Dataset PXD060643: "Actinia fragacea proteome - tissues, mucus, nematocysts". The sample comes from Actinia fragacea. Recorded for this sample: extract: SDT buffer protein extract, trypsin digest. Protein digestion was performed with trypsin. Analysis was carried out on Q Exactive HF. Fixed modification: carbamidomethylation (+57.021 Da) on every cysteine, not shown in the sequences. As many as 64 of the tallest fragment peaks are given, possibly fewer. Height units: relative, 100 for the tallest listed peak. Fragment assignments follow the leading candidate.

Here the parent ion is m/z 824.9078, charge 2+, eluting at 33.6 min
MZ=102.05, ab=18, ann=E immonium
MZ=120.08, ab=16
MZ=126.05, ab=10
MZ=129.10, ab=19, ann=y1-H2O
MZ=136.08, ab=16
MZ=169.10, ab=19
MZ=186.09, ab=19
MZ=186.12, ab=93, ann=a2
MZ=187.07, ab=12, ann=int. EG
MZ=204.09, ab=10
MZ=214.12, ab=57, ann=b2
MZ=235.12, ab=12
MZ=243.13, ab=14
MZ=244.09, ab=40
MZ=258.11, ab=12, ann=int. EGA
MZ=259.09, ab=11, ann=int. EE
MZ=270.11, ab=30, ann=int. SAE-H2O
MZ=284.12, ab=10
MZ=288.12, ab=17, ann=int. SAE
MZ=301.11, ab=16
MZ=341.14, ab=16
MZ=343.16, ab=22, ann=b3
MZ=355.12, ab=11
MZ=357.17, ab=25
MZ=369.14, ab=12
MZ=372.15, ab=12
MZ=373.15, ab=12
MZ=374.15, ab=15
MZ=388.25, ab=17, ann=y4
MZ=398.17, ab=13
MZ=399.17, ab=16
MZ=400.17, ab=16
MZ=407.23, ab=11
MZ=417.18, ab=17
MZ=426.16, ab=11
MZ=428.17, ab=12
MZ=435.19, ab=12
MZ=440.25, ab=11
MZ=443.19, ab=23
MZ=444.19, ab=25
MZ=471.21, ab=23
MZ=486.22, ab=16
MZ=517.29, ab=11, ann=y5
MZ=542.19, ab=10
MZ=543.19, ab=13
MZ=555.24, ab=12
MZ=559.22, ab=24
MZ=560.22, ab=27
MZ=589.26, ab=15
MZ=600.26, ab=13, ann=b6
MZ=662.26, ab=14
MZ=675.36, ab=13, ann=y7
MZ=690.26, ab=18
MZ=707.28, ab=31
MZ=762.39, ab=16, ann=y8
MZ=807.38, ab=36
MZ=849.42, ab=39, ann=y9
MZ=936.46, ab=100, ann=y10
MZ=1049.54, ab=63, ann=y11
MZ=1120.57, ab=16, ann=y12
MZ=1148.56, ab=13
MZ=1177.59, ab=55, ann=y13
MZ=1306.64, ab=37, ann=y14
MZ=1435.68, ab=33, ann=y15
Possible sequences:
  NVEEGALSSSSAEGLAK | almost certain
Mods: none
Error: +3.6 ppm
Bonds covered: 11 of 16
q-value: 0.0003
Observed mass: 1647.801 Da
Order not shown by the fragments: N1-V2, S11-A12, G14-K17